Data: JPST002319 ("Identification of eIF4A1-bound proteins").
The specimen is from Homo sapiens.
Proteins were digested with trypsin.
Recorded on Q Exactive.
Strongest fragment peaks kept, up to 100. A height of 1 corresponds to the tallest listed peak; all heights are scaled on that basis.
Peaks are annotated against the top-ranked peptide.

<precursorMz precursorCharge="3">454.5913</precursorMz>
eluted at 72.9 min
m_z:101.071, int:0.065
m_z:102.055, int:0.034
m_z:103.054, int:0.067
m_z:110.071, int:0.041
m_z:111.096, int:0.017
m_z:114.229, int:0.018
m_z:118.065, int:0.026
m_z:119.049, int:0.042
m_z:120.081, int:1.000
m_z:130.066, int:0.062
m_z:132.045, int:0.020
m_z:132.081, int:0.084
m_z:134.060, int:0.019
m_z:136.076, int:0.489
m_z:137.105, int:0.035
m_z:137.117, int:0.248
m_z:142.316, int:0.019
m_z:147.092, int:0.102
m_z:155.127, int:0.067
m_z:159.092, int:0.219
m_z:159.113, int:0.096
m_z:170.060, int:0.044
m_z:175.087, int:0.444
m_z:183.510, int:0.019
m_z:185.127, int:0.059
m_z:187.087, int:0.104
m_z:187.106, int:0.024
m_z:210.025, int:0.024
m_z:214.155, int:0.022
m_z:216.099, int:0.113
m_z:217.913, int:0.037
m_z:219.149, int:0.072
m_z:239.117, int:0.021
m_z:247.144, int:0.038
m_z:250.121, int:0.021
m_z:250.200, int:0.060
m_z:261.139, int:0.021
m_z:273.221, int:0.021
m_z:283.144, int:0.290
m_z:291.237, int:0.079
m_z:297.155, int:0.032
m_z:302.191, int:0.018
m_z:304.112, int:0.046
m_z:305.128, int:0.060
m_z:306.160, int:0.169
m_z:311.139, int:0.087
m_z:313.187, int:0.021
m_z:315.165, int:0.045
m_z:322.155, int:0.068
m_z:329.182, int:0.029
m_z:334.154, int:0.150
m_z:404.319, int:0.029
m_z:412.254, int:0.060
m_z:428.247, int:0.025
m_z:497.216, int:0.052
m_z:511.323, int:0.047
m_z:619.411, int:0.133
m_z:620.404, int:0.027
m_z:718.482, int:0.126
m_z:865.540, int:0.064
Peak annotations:
101.071	immonium Q
120.081	immonium F
136.076	immonium Y
137.117	y1-18
155.127	y1
159.092	immonium W
159.113	int. VS-28
187.106	int. VS
216.099	int. SQ
219.149	int. FV-28
247.144	int. FV
250.200	int. LK(+8)
283.144	int. YF-28
291.237	y2
297.155	int. VSQ-18
306.160	a2
311.139	int. YF
315.165	int. VSQ
329.182	int. SQL
334.154	b2
404.319	y3
428.247	int. VSQL
497.216	b3
619.411	y5
718.482	y6
865.540	y7
Match: FWYFVSQLK(+8)K(+8) 0.99
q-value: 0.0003 | Order not shown by the fragments: F1-W2, S6-Q7